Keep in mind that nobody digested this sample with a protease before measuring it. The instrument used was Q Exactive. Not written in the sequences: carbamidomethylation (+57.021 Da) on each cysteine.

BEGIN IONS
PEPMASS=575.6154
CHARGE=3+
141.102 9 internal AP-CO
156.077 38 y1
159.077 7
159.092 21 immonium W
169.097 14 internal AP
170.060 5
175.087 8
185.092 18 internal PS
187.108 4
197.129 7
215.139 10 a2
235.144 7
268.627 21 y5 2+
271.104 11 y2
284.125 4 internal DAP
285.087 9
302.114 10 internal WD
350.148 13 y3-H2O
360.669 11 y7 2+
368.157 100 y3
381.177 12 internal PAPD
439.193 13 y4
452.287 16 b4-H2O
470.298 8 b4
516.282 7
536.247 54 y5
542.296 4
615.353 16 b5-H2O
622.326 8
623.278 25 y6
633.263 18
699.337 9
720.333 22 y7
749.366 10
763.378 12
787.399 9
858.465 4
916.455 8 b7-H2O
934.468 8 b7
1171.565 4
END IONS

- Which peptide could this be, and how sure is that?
  EIKVYWDAPSPAPDH
How sure: high, 99%
Other contenders: -

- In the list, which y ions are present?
  y1, y2, y3, y4, y5, y6 and y7.

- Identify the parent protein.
  Ferric-chelate reductase 1 (FRRS1, Q8K385, Mus musculus), residues 125 to 139.